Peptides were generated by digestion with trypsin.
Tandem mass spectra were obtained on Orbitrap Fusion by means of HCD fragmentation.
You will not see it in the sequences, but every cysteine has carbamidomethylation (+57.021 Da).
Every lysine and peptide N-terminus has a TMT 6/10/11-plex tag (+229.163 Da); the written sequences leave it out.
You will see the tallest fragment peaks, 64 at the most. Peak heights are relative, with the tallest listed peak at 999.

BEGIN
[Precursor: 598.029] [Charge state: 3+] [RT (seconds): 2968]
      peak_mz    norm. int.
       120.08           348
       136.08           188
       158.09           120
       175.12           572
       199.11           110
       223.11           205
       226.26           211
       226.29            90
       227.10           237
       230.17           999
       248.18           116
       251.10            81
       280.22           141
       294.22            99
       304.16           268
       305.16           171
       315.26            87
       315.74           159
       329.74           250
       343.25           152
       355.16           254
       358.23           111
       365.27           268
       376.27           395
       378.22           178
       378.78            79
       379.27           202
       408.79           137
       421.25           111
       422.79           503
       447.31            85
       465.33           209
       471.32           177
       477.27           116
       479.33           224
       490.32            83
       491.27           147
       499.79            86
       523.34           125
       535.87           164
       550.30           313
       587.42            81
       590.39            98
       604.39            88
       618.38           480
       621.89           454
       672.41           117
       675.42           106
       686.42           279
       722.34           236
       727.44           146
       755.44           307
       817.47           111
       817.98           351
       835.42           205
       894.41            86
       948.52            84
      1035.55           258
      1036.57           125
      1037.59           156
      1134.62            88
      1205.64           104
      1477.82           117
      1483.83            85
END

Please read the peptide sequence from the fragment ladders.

The precursor is at m/z 598.029, its charge is 3+, and its neutral mass is 1791.065 Da.

y ions in order from the C-terminus, measured from water plus a proton (19.018):
y1 175.12: +156.10 = R
y3 421.25: +246.13 = perhaps F + V (order unknown)
y4 550.30: +129.05 = E
y6 722.34: +172.04 = perhaps D + G (order unknown)
y7 835.42: +113.08 = L/I
y8 948.52: +113.10 = L/I
y9 1035.55: +87.03 = S
y10 1134.62: +99.07 = V
y11 1205.64: +71.02 = A
MH+ exceeds the last y ion by 586.43, corresponding to K(+229.16) with the terminal +229.16

The steps fix KAVSLL[172.04 Da]E[246.13 Da]R, where a mass stands for residues that they leave open. L = Leu or Ile.

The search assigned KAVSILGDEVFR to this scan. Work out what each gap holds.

172.04 Da is GD, whose residues add up to 172.048.
246.13 Da is VF, whose residues add up to 246.137.
Peptide mass: 1791.066 Da (calculated).

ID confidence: 0.99
Fragment assignments: 175.12 y1+, 421.25 y3+, 550.30 y4+, 722.34 y6+, 835.42 y7+, 948.52 y8+, 1035.55 y9+, 1134.62 y10+, 1205.64 y11+, 587.42 b1+, 294.22 b1++, 329.74 b2++, 379.27 b3++, 422.79 b4++, 479.33 b5++, 535.87 b6++, 621.89 b8++, 686.42 b9++, 158.09 y1-NH3+, 305.16 y2-NH3+, 727.44 b10-NH3++, 120.08 F immonium, 230.17 whole tag